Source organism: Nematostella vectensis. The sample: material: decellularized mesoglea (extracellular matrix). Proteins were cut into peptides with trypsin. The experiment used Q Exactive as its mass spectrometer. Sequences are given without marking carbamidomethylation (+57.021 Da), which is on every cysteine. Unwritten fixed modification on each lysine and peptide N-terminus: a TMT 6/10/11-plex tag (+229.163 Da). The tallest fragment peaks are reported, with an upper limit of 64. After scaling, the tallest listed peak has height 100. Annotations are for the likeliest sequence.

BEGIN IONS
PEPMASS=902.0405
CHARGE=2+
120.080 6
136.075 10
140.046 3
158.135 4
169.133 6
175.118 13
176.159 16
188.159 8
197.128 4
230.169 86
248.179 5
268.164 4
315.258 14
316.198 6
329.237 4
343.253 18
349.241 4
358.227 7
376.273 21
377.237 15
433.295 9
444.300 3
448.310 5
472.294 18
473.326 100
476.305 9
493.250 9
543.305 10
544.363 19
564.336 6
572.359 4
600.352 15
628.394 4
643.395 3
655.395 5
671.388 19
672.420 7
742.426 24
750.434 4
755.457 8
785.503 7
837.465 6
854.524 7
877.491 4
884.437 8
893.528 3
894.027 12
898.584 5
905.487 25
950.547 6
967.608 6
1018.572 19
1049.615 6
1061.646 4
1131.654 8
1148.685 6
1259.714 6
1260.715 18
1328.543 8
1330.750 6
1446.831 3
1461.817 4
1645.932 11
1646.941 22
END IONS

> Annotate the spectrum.
473.326 y_2, 230.169 intact tag, 905.487 b_6, 742.426 b_5, 376.273 y_1, 544.363 y_3, 1018.572 b_7, 671.388 b_4, 472.294 b_2, 343.253 b_1, 600.352 b_3, 315.258 a_1, 136.075 imm(Y), 1131.654 b_8, 672.420 y_4, 785.503 y_5, 1259.714 b_9, 1330.750 b_10, 655.395 y_4-NH3, 898.584 y_6, 877.491 a_6, 1061.646 y_7, 572.359 a_3, 643.395 a_4, 444.300 a_2, 893.528 precursor-NH3++

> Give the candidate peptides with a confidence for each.
IEQAAYLLQAPK 0.99

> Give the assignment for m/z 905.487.
The signal at m/z 905.487 is annotated b_6: the first 6 residues (IEQAAY), charge 1+.